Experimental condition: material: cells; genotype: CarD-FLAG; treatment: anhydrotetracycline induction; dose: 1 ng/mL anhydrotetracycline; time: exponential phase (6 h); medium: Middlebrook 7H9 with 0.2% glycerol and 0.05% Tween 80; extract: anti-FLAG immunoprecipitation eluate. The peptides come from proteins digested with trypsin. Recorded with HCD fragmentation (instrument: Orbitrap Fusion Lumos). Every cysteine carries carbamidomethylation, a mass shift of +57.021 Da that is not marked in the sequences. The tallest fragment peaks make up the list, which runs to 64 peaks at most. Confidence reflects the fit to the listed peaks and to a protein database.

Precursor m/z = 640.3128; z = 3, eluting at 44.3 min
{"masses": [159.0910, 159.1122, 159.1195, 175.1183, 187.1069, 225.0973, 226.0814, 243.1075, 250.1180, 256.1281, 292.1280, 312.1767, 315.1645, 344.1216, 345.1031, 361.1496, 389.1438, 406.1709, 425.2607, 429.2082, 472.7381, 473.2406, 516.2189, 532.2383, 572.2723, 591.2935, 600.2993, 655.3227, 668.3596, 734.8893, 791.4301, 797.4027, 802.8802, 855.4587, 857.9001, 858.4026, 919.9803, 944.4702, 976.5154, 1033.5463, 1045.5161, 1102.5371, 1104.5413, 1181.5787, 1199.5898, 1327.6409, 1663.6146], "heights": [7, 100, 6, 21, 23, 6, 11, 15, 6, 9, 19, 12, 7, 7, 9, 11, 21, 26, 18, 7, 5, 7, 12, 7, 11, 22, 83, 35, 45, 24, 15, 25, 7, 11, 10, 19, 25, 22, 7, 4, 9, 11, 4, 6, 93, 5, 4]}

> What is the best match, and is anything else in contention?
SVQNYQPGTFEGWLHR (0.99)

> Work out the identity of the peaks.
159.0910 (Imm-W); 159.1122 (a2); 175.1183 (y1); 187.1069 (b2); 243.1075 (internal QN); 256.1281 (internal PGT); 292.1280 (internal YQ); 312.1767 (y2); 315.1645 (b3); 406.1709 (internal QNY); 425.2607 (y3); 429.2082 (b4); 472.7381 (y7(2+)); 532.2383 (internal PGTFE); 591.2935 (y10-18(2+)); 600.2993 (y10(2+)); 655.3227 (y11-18(2+)); 668.3596 (y5); 797.4027 (y6); 802.8802 (y13(2+)); 857.9001 (y14-18(2+)); 858.4026 (y14-17(2+)); 944.4702 (y7); 1045.5161 (y8); 1102.5371 (y9); 1181.5787 (y10-18); 1199.5898 (y10); 1327.6409 (y11)

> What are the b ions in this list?
b2, b3 and b4.

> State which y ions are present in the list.
y1, y2, y3, y5, y6, y7, y8, y9, y10, y11 and y13.

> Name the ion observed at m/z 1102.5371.
The identity of the m/z 1102.5371 peak is y9: the last 9 residues (GTFEGWLHR), charge 1+.